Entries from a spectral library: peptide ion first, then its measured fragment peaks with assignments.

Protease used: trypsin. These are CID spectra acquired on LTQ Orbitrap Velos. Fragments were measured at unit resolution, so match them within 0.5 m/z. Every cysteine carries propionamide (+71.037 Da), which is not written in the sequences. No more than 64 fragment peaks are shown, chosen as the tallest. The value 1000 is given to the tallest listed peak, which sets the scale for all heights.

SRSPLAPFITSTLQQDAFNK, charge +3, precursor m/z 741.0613
* 408.27 / 94 y3
* 479.32 / 70 y4
* 485.42 / 163 b9^2
* 535.94 / 223 b10^2
* 570.55 / 128 b11-H2O^2
* 594.32 / 172 y5
* 595.30 / 110
* 596.02 / 62
* 611.81 / 82
* 612.44 / 236 b6
* 621.02 / 250 b12-H2O^2
* 663.50 / 58
* 667.62 / 68
* 668.60 / 87
* 675.27 / 58
* 677.51 / 454 b13-H2O^2
* 679.59 / 58
* 680.48 / 68
* 683.97 / 127
* 686.53 / 370 b13^2
* 718.61 / 89
* 722.38 / 246 y6
* 723.57 / 407
* 724.42 / 168
* 729.36 / 1000
* 731.69 / 102
* 732.51 / 169
* 774.76 / 105
* 780.13 / 136
* 781.11 / 70
* 797.00 / 85
* 805.54 / 173 y14^2 or b15-H2O^2
* 814.69 / 283 b15^2
* 815.75 / 141
* 816.54 / 57
* 833.26 / 141
* 850.47 / 378 y7
* 851.51 / 123 y7+i
* 856.50 / 58 b8
* 864.79 / 58
* 871.77 / 80
* 872.75 / 409
* 873.58 / 202
* 883.25 / 276
* 884.31 / 123
* 893.01 / 87
* 894.15 / 70
* 895.32 / 71
* 907.76 / 444 b17^2
* 908.59 / 101
* 929.30 / 92
* 930.29 / 113
* 963.56 / 177 y8
* 964.83 / 157
* 965.57 / 98
* 969.44 / 83
* 972.30 / 133
* 981.24 / 599 b18^2
* 982.10 / 184
* 997.31 / 178
* 1029.33 / 70
* 1030.30 / 60
* 1038.40 / 472 b19^2
* 1039.11 / 159
Certainty: 0.99

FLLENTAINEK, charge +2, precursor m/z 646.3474
* 214.15 / 73
* 233.10 / 206 a2
* 261.13 / 226 b2
* 373.20 / 53 y3-NH3
* 374.25 / 109 b3
* 390.20 / 280 y3
* 400.14 / 58
* 475.32 / 62 a4
* 497.20 / 119
* 497.96 / 51
* 503.33 / 252 y4 or b4
* 507.52 / 127
* 516.38 / 305 y9^2
* 530.52 / 51
* 553.89 / 110
* 572.62 / 82
* 573.47 / 50
* 574.38 / 193 y5
* 589.08 / 245
* 589.98 / 103
* 603.49 / 86
* 604.45 / 68
* 617.39 / 69 b5
* 627.60 / 58
* 628.64 / 238
* 629.39 / 108
* 636.72 / 296
* 637.50 / 435 precursor-H2O^2
* 675.42 / 147 y6
* 687.27 / 61
* 701.38 / 64 b6-NH3
* 718.45 / 207 b6
* 719.48 / 100 b6+i
* 771.53 / 69
* 772.45 / 103 b7-NH3 or y7-NH3
* 789.45 / 591 y7
* 790.51 / 202 y7+i
* 851.69 / 226
* 852.56 / 56
* 861.18 / 78
* 884.39 / 59
* 885.55 / 203 b8-NH3
* 890.56 / 94
* 891.56 / 182
* 892.57 / 53
* 900.47 / 67 y8-H2O
* 901.57 / 74 y8-NH3
* 902.57 / 154 b8
* 903.69 / 58 b8+i
* 918.53 / 538 y8
* 919.51 / 100 y8+i
* 993.58 / 68
* 1013.71 / 56 y9-H2O
* 1014.61 / 104 y9-NH3
* 1016.67 / 43 b9
* 1030.60 / 49
* 1031.59 / 1000 y9
* 1032.60 / 262 y9+i
* 1059.61 / 54
* 1076.63 / 215
* 1077.63 / 516
* 1078.68 / 175
* 1144.69 / 58 y10
* 1145.61 / 66 b10
Certainty: 0.99

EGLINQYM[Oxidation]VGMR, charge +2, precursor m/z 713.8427
* 300.14 / 72 b3
* 301.18 / 53
* 363.20 / 244 y3
* 367.26 / 119
* 385.32 / 64 a4
* 395.25 / 83 b4-H2O
* 413.28 / 50 b4
* 462.31 / 275 y4
* 477.94 / 93
* 507.66 / 121
* 509.30 / 53 b5-H2O
* 524.30 / 58
* 555.90 / 90
* 563.39 / 50
* 564.45 / 230 y9^2
* 585.49 / 73
* 609.37 / 237 y5
* 610.39 / 49 y5+i
* 620.72 / 101
* 621.41 / 52
* 637.45 / 164 b6-H2O
* 638.43 / 92
* 652.67 / 49
* 655.45 / 55 b6
* 670.59 / 312
* 671.47 / 47
* 673.49 / 63
* 682.03 / 87
* 686.49 / 46
* 693.45 / 50
* 695.57 / 197
* 696.49 / 287
* 701.33 / 87
* 702.42 / 74
* 704.59 / 104
* 705.40 / 78
* 772.43 / 514 y6
* 773.47 / 117 y6+i
* 799.51 / 127
* 800.49 / 171 b7-H2O
* 801.51 / 83 b7-H2O+i
* 888.71 / 65
* 900.54 / 327 y7
* 901.52 / 116 y7+i
* 920.76 / 86
* 926.61 / 50
* 930.55 / 51
* 936.74 / 50
* 945.77 / 266
* 947.62 / 93
* 948.57 / 65
* 954.68 / 46
* 965.59 / 58 b8
* 997.58 / 107 y8-NH3
* 998.51 / 49 y8-NH3+i
* 1002.28 / 120
* 1014.55 / 1000 y8
* 1015.53 / 354 y8+i
* 1029.69 / 57
* 1046.47 / 52
* 1047.58 / 57 b9-NH3
* 1064.58 / 76 b9
* 1127.64 / 105 y9
* 1128.63 / 54 y9+i
Certainty: 0.99

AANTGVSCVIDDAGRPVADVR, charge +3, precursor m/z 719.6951
* 274.16 / 141 y2
* 358.29 / 33 b4
* 383.14 / 27
* 397.22 / 29 b5-H2O
* 398.22 / 20
* 470.92 / 38
* 496.27 / 63 b6-H2O
* 497.34 / 72
* 514.28 / 34 b6
* 528.40 / 33 y10^2
* 584.33 / 23
* 585.79 / 34 y11^2
* 628.59 / 27
* 634.58 / 31
* 642.51 / 92 y12^2
* 655.19 / 21
* 656.40 / 42 y6
* 660.95 / 45
* 666.64 / 521
* 672.54 / 185 y19^3
* 676.19 / 27
* 679.89 / 25
* 684.97 / 25
* 690.12 / 82
* 692.03 / 69 y13^2
* 692.98 / 22
* 696.48 / 20
* 699.39 / 103
* 700.55 / 26
* 701.60 / 64
* 702.35 / 83
* 707.90 / 252
* 710.09 / 43
* 710.90 / 21
* 742.74 / 27
* 751.23 / 23
* 751.88 / 24
* 779.13 / 185 y14^2
* 780.17 / 25
* 781.44 / 23
* 782.74 / 21
* 822.65 / 1000 y15^2
* 823.44 / 120
* 824.86 / 105
* 862.69 / 46
* 863.48 / 26
* 872.21 / 360 y16^2
* 873.05 / 51
* 897.66 / 46
* 900.73 / 739 y17^2
* 901.50 / 130
* 917.10 / 24
* 924.82 / 41
* 933.69 / 330 b19-H2O^2
* 934.56 / 102
* 942.66 / 182 b19^2
* 943.54 / 44
* 951.25 / 295 y18^2
* 952.02 / 57
* 966.59 / 28
* 991.28 / 33
* 999.41 / 84
* 1008.31 / 115 y19^2
* 1009.16 / 38
Certainty: 0.99

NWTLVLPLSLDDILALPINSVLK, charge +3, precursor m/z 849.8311
* 301.17 / 32 b2
* 384.23 / 47 b3-H2O
* 497.33 / 28 b4-H2O
* 515.44 / 33 b4
* 614.38 / 146 b5
* 709.58 / 56
* 710.49 / 97 b6-NH3
* 718.23 / 62
* 726.80 / 48
* 727.54 / 234 b6
* 728.50 / 66 b6+i
* 736.69 / 38
* 741.18 / 114 b13^2
* 754.63 / 71
* 770.55 / 1000 y7
* 771.59 / 204 y7+i
* 774.73 / 85
* 776.78 / 68
* 788.49 / 49 b14-H2O^2
* 789.24 / 27
* 797.38 / 93 b14^2 or y15-H2O^2
* 798.18 / 70
* 804.60 / 40
* 809.04 / 38
* 814.81 / 34
* 823.77 / 57
* 824.54 / 54
* 831.74 / 51
* 832.95 / 360 b15^2
* 833.66 / 250
* 867.51 / 111
* 875.53 / 30
* 880.87 / 72
* 883.64 / 576 y8
* 884.63 / 171 y8+i
* 889.71 / 659 b16^2
* 890.68 / 29
* 911.30 / 398 y17^2
* 937.74 / 67
* 938.61 / 123
* 939.55 / 61
* 954.68 / 339 y9
* 955.73 / 117 y9+i
* 959.08 / 28
* 967.96 / 254 y18^2
* 980.76 / 72
* 981.93 / 61
* 998.14 / 39
* 1017.56 / 141 y19^2
* 1051.78 / 169 b19^2
* 1052.74 / 68
* 1067.78 / 165 y10
* 1068.83 / 41 y10+i
* 1073.83 / 35 y20^2
* 1079.72 / 36
* 1124.41 / 185 y21^2
* 1135.90 / 38 b21-H2O^2
* 1150.80 / 50
* 1164.67 / 37
* 1201.49 / 33 b22^2
* 1263.82 / 53
* 1367.85 / 36 b12
* 1480.98 / 73 b13
* 1481.95 / 47 b13+i
Certainty: 0.99

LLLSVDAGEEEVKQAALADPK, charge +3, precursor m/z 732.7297
* 227.03 / 26
* 244.13 / 28 y2
* 272.13 / 34
* 395.24 / 23
* 501.36 / 36
* 508.38 / 24 b5-H2O
* 546.24 / 26
* 563.33 / 26
* 590.92 / 52
* 614.13 / 33
* 641.55 / 25
* 642.51 / 24
* 647.51 / 25
* 651.52 / 34
* 657.61 / 149 y19^3
* 677.98 / 62
* 689.40 / 26
* 691.46 / 22
* 695.30 / 27
* 714.56 / 59 y13^2
* 715.59 / 104
* 720.81 / 75
* 723.67 / 35
* 743.58 / 27
* 778.69 / 70
* 792.01 / 42 b15^2
* 805.62 / 38
* 806.47 / 49
* 813.62 / 26
* 836.20 / 329 y16^2
* 837.09 / 53
* 840.86 / 47
* 841.58 / 41
* 848.79 / 46
* 855.27 / 29
* 864.39 / 26
* 884.15 / 22 b17^2
* 885.68 / 204 y17^2
* 886.60 / 31
* 889.81 / 22
* 897.77 / 39
* 898.70 / 137 b9
* 899.59 / 26 b9+i
* 903.48 / 23
* 915.64 / 23
* 919.86 / 70
* 920.54 / 173
* 929.26 / 482 y18^2
* 930.11 / 70
* 947.89 / 32
* 948.68 / 23
* 954.45 / 22
* 955.29 / 44
* 962.64 / 31
* 968.79 / 24
* 976.91 / 73
* 977.64 / 33
* 985.82 / 1000 y19^2
* 986.61 / 192
* 997.46 / 22
* 1042.33 / 38
* 1049.48 / 21
* 1067.58 / 212
* 1190.52 / 23
Certainty: 0.99